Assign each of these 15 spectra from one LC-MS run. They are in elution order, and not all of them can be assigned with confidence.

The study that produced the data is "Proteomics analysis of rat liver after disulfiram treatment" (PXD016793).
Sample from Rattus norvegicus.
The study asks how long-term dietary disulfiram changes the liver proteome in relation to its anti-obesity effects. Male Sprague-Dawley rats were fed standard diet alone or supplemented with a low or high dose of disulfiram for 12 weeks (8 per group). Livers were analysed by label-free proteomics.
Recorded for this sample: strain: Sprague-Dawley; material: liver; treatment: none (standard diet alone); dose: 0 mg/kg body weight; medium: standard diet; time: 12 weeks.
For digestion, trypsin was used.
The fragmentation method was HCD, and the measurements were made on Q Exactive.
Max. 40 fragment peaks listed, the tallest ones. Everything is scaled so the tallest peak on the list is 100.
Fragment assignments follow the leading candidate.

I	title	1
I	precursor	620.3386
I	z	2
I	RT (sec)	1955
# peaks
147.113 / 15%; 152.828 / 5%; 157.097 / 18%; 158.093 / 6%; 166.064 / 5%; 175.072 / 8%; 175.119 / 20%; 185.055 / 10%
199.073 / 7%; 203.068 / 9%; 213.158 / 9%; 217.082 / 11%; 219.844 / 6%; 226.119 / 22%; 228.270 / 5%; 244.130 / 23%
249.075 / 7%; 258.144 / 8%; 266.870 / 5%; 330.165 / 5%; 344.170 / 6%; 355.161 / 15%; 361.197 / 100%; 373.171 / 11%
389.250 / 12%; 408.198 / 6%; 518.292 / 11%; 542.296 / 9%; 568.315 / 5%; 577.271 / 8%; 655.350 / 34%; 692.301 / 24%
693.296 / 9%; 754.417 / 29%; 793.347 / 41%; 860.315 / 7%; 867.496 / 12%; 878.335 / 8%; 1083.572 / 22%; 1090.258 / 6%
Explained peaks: 147.113 = y1 | 157.097 = b2 | 213.158 = int(IV) | 217.082 = int(SE) | 226.119 = b3-18 | 244.130 = b3 | 330.165 = int(SEI) | 355.161 = b4-18 | 373.171 = b4 | 389.250 = y3 | 518.292 = y4 | 542.296 = y9^2 | 655.350 = y5 | 754.417 = y6 | 867.496 = y7 | 1083.572 = y9
Matches:
  GVSEIVHEGK[+57.0215]K (70%)
  anything else (30%)
Neutral mass: 1238.663 Da

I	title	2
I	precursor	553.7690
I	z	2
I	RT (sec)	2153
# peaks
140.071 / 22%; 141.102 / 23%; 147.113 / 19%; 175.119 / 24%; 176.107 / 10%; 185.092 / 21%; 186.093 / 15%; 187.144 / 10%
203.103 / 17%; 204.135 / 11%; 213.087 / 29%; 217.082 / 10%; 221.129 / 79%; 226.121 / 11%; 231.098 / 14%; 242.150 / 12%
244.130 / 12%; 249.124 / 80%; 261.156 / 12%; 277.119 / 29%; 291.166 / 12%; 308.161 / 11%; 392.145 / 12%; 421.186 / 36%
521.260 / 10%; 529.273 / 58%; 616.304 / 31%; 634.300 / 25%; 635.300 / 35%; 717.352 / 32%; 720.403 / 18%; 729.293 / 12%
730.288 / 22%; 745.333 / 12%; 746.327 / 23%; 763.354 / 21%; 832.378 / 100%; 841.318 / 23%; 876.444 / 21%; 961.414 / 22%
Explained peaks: 147.113 = y1 | 203.103 = a2 | 213.087 = b2-18 | 231.098 = b2 | 244.130 = y2-17 | 261.156 = y2 | 421.186 = y3 | 634.300 = y5 | 635.300 = y5 iso1 | 745.333 = y6-17
Matches:
  ETLQNVC[+57.0215]NK via the M+1 peak (98%)
Matched intensity: 21% | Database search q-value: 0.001 | Neutral mass: 1105.523 Da (M+1 peak)

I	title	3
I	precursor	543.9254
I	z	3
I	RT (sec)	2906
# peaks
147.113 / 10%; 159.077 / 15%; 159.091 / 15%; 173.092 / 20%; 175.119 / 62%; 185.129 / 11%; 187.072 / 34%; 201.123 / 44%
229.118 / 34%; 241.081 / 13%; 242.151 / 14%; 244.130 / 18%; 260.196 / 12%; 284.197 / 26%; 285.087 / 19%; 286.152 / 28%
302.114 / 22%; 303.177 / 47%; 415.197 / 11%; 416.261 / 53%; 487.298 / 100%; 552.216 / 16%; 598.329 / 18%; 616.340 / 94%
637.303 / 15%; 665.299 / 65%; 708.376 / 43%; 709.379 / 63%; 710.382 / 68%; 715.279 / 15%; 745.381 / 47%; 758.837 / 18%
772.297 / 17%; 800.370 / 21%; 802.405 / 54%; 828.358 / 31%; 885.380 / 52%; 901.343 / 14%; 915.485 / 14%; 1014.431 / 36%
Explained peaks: 159.077 = int(GE-28) | 175.119 = y1 | 185.129 = int(AL) | 187.072 = int(GE) | 242.151 = int(LQ) | 286.152 = y2-17 | 303.177 = y2 | 416.261 = y3 | 487.298 = y4 | 598.329 = y5-18 | 616.340 = y5 | 637.303 = a7 | 665.299 = b7 | 745.381 = y6 | 758.837 = y14^2 | 800.370 = a8 | 802.405 = y7 | 828.358 = b8 | 885.380 = b9 | 1014.431 = b10
Matches:
  IGGH[+57.0215]GGEYGEEALQR (60%)
  IGGHGGE[+57.0215]YGEEALQR (5%)
  [+57.0215]-IGGHGGEYGEEALQR (5%)
  anything else (30%)
Localization is not certain.
Neutral mass: 1628.754 Da

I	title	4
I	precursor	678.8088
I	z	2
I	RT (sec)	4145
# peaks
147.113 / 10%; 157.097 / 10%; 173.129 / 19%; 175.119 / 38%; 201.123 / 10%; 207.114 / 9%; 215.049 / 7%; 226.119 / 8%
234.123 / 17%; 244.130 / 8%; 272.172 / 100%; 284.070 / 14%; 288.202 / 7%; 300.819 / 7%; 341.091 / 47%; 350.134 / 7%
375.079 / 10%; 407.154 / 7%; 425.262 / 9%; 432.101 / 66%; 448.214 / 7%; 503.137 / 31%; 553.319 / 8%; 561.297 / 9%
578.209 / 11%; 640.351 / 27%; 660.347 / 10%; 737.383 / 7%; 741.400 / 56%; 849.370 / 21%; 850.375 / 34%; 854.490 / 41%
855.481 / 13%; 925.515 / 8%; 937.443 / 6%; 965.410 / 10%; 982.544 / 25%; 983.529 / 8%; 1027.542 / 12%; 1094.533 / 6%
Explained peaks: 175.119 = y1 | 215.049 = b2 | 288.202 = y2 | 375.079 = b3 | 425.262 = y3 | 432.101 = b4 | 503.137 = b5 | 553.319 = y4 | 640.351 = y5 | 741.400 = y6 | 854.490 = y7 | 925.515 = y8 | 982.544 = y9
Matches:
  C[+39.9949]AC[+57.0215]GALTSQHIR (75%)
  anything else (25%)
Neutral mass: 1355.603 Da

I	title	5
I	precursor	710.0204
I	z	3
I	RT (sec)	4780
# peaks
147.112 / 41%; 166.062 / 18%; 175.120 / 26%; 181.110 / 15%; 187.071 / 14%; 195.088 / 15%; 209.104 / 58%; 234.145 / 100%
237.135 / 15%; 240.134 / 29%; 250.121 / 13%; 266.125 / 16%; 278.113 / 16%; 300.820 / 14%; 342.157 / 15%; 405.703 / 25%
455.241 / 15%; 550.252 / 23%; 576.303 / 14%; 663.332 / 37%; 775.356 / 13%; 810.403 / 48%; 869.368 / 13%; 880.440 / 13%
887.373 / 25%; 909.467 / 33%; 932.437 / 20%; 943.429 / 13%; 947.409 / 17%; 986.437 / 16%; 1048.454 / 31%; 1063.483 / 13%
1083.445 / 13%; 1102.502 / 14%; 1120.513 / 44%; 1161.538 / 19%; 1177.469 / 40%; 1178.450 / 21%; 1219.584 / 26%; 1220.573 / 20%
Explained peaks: 147.112 = y1 | 181.110 = a2 | 187.071 = int(GE) | 195.088 = int(HG) | 209.104 = b2 | 234.145 = y2 | 266.125 = b3 | 342.157 = int(GHF) | 405.703 = b7^2 | 455.241 = b8^2 | 550.252 = b5 | 576.303 = y5 | 663.332 = b6 | 810.403 = b7 | 909.467 = b8 | 1063.483 = y9 | 1102.502 = y10-18 | 1120.513 = y10 | 1219.584 = y11
Matches:
  AHGHFLFVVGEDDKNLN[+0.9840]SK (75%)
  AHGHFLFVVGEDDKN[+0.9840]LNSK (20%)
Localization is not certain.
Protein match: Bile acid-CoA:amino acid N-acyltransferase (Baat, Q63276) | Organism: Rattus norvegicus | Neutral mass: 2127.039 Da

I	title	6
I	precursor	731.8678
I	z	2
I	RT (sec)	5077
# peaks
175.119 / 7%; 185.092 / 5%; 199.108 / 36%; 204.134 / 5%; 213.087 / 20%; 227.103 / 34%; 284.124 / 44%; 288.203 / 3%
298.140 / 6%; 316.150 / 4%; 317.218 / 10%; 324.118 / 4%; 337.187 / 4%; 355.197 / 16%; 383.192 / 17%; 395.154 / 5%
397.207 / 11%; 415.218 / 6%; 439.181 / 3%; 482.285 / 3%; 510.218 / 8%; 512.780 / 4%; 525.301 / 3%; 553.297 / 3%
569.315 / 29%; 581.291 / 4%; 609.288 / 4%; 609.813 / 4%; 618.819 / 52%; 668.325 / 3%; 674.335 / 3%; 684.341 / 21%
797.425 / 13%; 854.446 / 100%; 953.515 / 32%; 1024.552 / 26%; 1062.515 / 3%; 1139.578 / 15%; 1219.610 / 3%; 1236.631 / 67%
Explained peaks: 175.119 = y1 | 185.092 = int(PD-28) | 199.108 = a2 | 213.087 = int(PD) | 227.103 = b2 | 284.124 = int(PDA) | 288.203 = y2 | 298.140 = int(LDS-18) | 316.150 = int(LDS) | 383.192 = int(PDAV) | 439.181 = b4 | 482.285 = y4 | 510.218 = b5 | 512.780 = y10^2 | 553.297 = int(PDAVGL) | 569.315 = y5 | 581.291 = a6 | 609.288 = b6 | 609.813 = y12-18^2 | 618.819 = y12^2 | 674.335 = y13-18^2 | 684.341 = y6 | 797.425 = y7 | 854.446 = y8 | 953.515 = y9 | 1024.552 = y10 | 1139.578 = y11 | 1219.610 = y12-17 | 1236.631 = y12
Matches:
  PEPDAVGLDSGHIR (99%)
Mass error: -0.1 ppm | Matched intensity: 89% | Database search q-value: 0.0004 | Protein match: Thiosulfate sulfurtransferase (Tst, P24329) | Organism: Rattus norvegicus | Neutral mass: 1461.721 Da

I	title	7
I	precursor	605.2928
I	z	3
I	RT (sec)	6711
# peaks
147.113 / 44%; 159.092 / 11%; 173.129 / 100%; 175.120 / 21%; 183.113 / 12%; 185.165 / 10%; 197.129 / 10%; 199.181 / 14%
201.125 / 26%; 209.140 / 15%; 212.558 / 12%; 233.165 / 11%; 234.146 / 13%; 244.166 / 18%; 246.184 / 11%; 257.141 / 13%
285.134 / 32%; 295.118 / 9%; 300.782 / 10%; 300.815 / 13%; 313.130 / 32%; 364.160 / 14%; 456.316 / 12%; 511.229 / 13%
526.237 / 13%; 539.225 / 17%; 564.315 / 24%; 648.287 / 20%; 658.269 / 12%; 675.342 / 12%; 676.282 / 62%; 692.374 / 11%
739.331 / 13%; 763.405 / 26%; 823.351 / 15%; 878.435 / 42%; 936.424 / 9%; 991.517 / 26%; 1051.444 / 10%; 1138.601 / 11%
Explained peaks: 147.113 = y1 | 197.129 = y3^2 | 246.184 = y2 | 285.134 = a2 | 295.118 = b2-18 | 313.130 = b2 | 364.160 = int(HPE) | 511.229 = a4 | 526.237 = b8^2 | 539.225 = b4 | 564.315 = y5 | 648.287 = a5 | 658.269 = b5-18 | 675.342 = y6-17 | 676.282 = b5 | 692.374 = y6 | 763.405 = y7 | 823.351 = b6 | 878.435 = y8 | 936.424 = b7 | 991.517 = y9 | 1138.601 = y10
Matches:
  [+27.9949]-FHPEHFLDAQGNFVK (90%)
Mass error: -1.0 ppm | Matched intensity: 58% | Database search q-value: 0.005 | Neutral mass: 1812.857 Da

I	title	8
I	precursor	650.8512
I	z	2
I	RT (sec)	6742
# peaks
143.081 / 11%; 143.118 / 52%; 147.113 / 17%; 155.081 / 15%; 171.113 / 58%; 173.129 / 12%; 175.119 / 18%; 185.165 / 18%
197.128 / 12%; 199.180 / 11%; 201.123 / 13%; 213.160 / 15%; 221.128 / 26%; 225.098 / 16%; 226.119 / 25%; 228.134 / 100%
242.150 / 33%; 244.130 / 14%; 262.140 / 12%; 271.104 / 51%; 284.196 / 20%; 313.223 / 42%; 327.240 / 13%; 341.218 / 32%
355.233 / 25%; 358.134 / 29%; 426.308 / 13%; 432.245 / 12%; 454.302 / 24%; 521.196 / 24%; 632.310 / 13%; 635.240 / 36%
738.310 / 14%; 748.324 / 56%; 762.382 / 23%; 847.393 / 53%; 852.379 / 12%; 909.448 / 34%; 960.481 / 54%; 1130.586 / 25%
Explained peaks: 143.118 = a2 | 171.113 = b2 | 185.165 = int(LV-28) | 213.160 = int(LV) | 225.098 = int(SH) | 228.134 = b3 | 242.150 = int(AGL) | 271.104 = y2 | 284.196 = int(GLL) | 313.223 = a4 | 341.218 = b4 | 355.233 = int(AGLL) | 358.134 = y3 | 426.308 = a5 | 454.302 = b5 | 521.196 = y4 | 635.240 = y5 | 748.324 = y6 | 847.393 = y7 | 960.481 = y8 | 1130.586 = y10
Matches:
  VAGLLVLNYSHD (99%)
Mass error: +4.3 ppm | Matched intensity: 72% | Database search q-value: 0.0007 | Protein match: Carbamoyl-phosphate synthase [ammonia], mitochondrial (Cps1, P07756) | Organism: Rattus norvegicus | Neutral mass: 1299.688 Da

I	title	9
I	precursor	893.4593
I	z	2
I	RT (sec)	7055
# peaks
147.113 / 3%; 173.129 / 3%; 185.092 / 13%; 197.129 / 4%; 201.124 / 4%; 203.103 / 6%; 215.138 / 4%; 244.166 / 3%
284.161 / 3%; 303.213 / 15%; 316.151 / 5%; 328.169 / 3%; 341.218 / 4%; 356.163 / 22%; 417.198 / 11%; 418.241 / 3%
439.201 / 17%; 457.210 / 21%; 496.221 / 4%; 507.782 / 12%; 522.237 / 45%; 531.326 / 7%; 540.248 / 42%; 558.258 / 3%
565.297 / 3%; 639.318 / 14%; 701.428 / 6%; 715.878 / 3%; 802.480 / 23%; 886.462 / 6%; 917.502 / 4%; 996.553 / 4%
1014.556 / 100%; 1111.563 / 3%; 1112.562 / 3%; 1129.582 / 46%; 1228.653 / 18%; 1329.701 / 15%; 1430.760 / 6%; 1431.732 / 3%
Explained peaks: 147.113 = y1 | 173.129 = int(TV-28) | 185.092 = int(TT-18) | 197.129 = int(LT-18) | 201.124 = int(TV) | 203.103 = int(TT) | 215.138 = int(LT) | 303.213 = y2 | 316.151 = int(TVD) | 328.169 = a3 | 356.163 = b3 | 417.198 = int(TTVD) | 418.241 = y3 | 439.201 = b4-18 | 457.210 = b4 | 507.782 = y9^2 | 531.326 = y4 | 540.248 = b5-18 | 558.258 = b5 | 565.297 = y10^2 | 639.318 = b6-18 | 701.428 = y6 | 715.878 = y13^2 | 802.480 = y7 | 917.502 = y8 | 996.553 = y9-18 | 1014.556 = y9 | 1111.563 = y10-18 | 1112.562 = y10-17 | 1129.582 = y10 | 1228.653 = y11 | 1329.701 = y12 | 1430.760 = y13
Matches:
  C[+39.9949]VLTTVDPDTGIIDRK (70%)
  anything else (30%)
Neutral mass: 1784.904 Da

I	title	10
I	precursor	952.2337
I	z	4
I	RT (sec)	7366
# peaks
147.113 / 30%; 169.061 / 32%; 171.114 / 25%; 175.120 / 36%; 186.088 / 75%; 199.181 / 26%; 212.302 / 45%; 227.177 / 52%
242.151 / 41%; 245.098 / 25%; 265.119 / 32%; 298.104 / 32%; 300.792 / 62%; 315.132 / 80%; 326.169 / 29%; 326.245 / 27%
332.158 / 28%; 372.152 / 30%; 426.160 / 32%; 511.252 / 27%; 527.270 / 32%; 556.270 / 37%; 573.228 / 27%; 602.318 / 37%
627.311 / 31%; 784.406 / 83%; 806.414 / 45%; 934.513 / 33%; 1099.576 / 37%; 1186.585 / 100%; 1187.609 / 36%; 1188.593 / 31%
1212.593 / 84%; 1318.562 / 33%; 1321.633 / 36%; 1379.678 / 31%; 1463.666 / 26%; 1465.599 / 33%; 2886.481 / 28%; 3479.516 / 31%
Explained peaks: 169.061 = b2-17 | 175.120 = y1 | 186.088 = b2 | 242.151 = int(AAV) | 298.104 = b3-17 | 315.132 = b3 | 372.152 = int(NEQ) | 426.160 = b4-17 | 527.270 = y5 | 556.270 = b5 | 627.311 = b6 | 784.406 = y8 | 1187.609 = b36^3 | 1321.633 = y13-18
Matches:
  ANEQLAAVVAETQKN[+0.9840]GTISVVLGGDHSM[+15.9949]AIGSISGHAR (55%)
  anything else (45%)
Neutral mass: 3804.906 Da

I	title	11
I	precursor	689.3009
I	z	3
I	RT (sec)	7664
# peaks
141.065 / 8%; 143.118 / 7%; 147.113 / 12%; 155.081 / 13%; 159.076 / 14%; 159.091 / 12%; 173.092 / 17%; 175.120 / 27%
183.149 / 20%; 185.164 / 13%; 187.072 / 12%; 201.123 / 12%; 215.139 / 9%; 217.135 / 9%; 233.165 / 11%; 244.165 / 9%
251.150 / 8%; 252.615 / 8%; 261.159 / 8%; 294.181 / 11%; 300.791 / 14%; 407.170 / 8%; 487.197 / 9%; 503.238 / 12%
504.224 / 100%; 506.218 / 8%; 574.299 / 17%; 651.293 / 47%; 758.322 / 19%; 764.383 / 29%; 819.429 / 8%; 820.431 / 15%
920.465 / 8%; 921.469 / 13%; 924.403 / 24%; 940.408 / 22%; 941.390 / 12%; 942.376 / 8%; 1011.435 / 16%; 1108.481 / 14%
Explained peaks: -
Matches: unidentified
Neutral mass: 2064.881 Da

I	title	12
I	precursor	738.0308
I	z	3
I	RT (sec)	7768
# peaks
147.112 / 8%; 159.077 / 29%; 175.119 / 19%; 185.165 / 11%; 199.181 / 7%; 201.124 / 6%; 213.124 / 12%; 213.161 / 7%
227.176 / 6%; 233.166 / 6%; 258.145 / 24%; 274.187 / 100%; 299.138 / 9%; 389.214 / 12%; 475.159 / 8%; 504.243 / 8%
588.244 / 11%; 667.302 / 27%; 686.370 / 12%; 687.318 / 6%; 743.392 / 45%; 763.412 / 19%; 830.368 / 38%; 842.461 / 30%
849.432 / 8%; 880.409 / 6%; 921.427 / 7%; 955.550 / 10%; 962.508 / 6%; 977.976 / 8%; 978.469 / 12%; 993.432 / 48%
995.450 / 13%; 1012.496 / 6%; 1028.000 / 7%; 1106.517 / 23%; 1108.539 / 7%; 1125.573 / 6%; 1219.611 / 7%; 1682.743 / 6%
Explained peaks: 159.077 = b2 | 175.119 = y1 | 185.165 = int(VL-28) | 199.181 = int(LL-28) | 213.161 = int(VL) | 227.176 = int(LL) | 258.145 = b3 | 274.187 = y2 | 389.214 = y3 | 504.243 = y4 | 667.302 = y5 | 830.368 = y6 | 880.409 = b8 | 921.427 = y14^2 | 977.976 = y15^2 | 978.469 = y15^2 iso1 | 993.432 = y7 | 1106.517 = y8
Matches:
  SAVLEDDKLLLYYYDDVR plus a sodium ion in place of a proton (+21.982 Da), site not determined (90%)
Protein match: Long-chain-fatty-acid--CoA ligase 1 (Acsl1, P18163) | Organism: Rattus norvegicus | Neutral mass: 2211.071 Da

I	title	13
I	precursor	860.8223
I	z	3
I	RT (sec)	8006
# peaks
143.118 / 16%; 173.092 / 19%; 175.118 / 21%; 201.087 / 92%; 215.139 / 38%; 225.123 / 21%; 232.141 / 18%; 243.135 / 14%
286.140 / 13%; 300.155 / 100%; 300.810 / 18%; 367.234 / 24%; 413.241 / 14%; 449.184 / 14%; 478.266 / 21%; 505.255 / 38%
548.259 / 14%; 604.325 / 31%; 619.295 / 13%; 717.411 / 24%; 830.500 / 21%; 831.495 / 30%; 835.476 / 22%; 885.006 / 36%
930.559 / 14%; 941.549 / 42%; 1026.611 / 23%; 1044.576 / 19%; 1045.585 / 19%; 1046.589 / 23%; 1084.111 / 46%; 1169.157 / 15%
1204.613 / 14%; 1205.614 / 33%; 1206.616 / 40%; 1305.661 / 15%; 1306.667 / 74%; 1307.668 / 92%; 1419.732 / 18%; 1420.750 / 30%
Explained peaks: 175.118 = y1 | 215.139 = a2 | 225.123 = b2-18 | 243.135 = b2 | 286.140 = int(GID) | 300.155 = b3 | 367.234 = int(PVGL) | 413.241 = b4 | 835.476 = b16^2 | 885.006 = y17^2 | 941.549 = y18^2 | 1026.611 = y20^2 | 1084.111 = y21^2 | 1169.157 = y23^2
Matches:
  ELGIDGLIVTNTTVSRPVGLQGALR via the M+1 peak (90%)
Matched intensity: 36% | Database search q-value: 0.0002 | Neutral mass: 2579.445 Da (M+1 peak)

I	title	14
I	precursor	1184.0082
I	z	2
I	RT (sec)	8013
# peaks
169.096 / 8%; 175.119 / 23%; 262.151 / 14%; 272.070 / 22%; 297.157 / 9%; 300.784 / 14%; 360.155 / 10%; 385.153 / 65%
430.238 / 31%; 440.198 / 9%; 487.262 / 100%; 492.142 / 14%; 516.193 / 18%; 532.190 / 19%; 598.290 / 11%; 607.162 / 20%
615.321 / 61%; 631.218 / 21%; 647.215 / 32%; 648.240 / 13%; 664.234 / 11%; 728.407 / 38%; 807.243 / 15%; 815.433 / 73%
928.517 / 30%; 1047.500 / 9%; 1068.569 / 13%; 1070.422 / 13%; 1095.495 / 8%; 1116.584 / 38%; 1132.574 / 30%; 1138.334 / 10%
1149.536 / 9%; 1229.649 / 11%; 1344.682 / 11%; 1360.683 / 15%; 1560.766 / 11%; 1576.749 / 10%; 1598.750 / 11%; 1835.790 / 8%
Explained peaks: 169.096 = int(PA) | 175.119 = y1 | 262.151 = y2 | 272.070 = b2 | 385.153 = b3 | 430.238 = y4 | 487.262 = y5 | 492.142 = int(DC[+57.0215]SE) | 532.190 = b4 | 598.290 = y6-17 | 615.321 = y6 | 647.215 = b5 | 728.407 = y7 | 807.243 = b6 | 815.433 = y8 | 928.517 = y9 | 1095.495 = y20-17^2 | 1116.584 = y11 | 1138.334 = b9 | 1229.649 = y12 | 1344.682 = y13 | 1560.766 = y15 | 1835.790 = y17
Matches:
  C[+57.0215]Q[-17.0265]LM[+15.9949]DC[+57.0215]SEDLGMLSIQGPASR (75%)
  anything else (25%)
Neutral mass: 2366.002 Da

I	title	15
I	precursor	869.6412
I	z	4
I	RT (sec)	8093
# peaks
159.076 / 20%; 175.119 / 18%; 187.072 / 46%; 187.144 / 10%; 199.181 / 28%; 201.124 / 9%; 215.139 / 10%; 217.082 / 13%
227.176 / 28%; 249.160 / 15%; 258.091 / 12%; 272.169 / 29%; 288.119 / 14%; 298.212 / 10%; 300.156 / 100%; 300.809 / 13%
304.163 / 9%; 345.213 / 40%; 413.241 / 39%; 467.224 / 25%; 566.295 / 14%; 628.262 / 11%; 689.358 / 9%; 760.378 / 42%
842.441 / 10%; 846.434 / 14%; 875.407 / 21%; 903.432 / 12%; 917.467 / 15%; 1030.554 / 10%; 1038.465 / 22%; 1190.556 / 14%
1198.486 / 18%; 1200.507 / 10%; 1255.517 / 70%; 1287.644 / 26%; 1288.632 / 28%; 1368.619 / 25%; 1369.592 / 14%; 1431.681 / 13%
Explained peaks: 159.076 = a2 | 175.119 = y1 | 187.072 = b2 | 187.144 = int(LT-28) | 199.181 = int(IL-28) | 215.139 = int(LT) | 217.082 = int(TD) | 227.176 = int(IL) | 288.119 = int(TDA) | 298.212 = int(AIL) | 300.156 = b3 | 304.163 = y2 | 413.241 = b4 | 467.224 = y3 | 566.295 = y4 | 628.262 = y10^2 | 760.378 = y6 | 875.407 = y7 | 1038.465 = y8 | 1198.486 = y9 | 1200.507 = y20^2 | 1255.517 = y10 | 1368.619 = y11
Matches:
  DAILLTDAFDFSDHC[+57.0215]LNSALGC[+57.0215]YDGHVYER via the M+1 peak (90%)
Matched intensity: 68% | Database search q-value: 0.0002 | Protein match: Peroxisomal acyl-coenzyme A oxidase 2 (Acox2, P97562) | Organism: Rattus norvegicus | Neutral mass: 3474.536 Da (M+1 peak)